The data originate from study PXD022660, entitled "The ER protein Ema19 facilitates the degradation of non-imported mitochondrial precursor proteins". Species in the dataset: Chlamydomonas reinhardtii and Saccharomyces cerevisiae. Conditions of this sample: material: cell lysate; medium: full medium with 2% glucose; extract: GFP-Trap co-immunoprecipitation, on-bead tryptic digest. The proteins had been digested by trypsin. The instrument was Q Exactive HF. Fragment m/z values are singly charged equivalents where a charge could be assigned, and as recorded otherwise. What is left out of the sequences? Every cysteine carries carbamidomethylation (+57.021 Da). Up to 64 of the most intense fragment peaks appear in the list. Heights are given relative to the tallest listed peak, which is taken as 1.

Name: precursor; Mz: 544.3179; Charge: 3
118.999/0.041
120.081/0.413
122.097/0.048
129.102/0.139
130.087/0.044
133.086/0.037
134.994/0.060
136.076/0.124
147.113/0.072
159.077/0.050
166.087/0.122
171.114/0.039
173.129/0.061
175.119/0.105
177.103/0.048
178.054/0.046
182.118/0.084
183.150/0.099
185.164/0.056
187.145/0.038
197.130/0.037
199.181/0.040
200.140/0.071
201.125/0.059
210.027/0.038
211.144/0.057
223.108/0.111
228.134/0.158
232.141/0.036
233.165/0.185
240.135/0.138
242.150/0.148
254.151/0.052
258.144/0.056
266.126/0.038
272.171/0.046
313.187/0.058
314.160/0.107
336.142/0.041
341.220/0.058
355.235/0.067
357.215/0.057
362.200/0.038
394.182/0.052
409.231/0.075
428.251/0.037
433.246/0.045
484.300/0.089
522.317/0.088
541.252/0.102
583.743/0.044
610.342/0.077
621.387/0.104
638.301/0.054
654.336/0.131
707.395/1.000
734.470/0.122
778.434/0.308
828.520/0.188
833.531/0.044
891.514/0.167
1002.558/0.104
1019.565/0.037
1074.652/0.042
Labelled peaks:
159.077 → b2
175.119 → y1
232.141 → y2
254.151 → b3-H2O
266.126 → GAH internal
313.187 → QLA internal
341.220 → LNL internal
355.235 → LLQ internal
428.251 → SLNL internal
610.342 → y6
707.395 → y7
778.434 → y8
891.514 → y9
1002.558 → y10-NH3
1019.565 → y10
Proposed peptides:
1) ASLNLLQLAPGAHLGR - 99%
PTMs: none
Elemental formula: C72H123N23O20
Calculated mass: 1629.9315 Da
Bond coverage: 8 of 15
Cleavage: one end was not made by the enzyme
Order taken from the database: A1-S2, L3-L6, G11-L14